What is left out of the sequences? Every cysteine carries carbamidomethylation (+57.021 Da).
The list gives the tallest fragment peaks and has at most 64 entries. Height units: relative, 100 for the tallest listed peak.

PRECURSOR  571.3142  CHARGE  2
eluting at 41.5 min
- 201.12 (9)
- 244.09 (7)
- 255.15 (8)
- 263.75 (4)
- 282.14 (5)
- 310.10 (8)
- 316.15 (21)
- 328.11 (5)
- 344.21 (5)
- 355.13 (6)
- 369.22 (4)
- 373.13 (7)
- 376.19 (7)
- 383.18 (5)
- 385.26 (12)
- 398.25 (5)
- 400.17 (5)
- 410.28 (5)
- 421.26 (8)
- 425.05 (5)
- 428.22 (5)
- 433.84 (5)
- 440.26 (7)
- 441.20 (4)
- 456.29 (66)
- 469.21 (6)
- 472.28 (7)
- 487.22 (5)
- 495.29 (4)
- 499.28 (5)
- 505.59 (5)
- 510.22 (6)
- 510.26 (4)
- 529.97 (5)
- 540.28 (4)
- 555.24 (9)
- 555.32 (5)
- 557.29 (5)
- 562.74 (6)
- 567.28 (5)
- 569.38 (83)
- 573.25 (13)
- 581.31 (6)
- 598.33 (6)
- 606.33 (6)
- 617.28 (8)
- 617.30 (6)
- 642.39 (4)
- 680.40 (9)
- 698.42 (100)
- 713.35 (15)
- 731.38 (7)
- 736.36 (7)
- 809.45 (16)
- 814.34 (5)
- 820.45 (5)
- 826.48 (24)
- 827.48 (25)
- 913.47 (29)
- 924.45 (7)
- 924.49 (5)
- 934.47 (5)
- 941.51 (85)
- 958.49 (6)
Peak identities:
  201.12 b_2
  316.15 b_3
  355.13 int. DQE-H2O
  373.13 int. DQE
  385.26 y_3
  456.29 y_4
  555.24 b_5-H2O
  569.38 y_5
  573.25 b_5
  680.40 y_6-H2O
  698.42 y_6
  809.45 y_7-NH3
  826.48 y_7
  827.48 y_7 M+1
  913.47 b_8
  941.51 y_8
Best candidate: SLDQEIARPL
Estimated confidence: 0.99
PTMs: none; Monoisotopic mass: 1140.6139 Da; Error: -0.0 ppm; Bonds covered: 7 of 9; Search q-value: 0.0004; From protein: Nestin (NES, P48681); Residues: 790-799; Species: Homo sapiens; Observed mass: 1140.614 Da; Peptide ends: one end was not made by the enzyme

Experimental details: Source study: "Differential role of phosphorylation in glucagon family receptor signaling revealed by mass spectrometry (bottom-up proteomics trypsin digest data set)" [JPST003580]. Sample from Homo sapiens. Digestion: trypsin.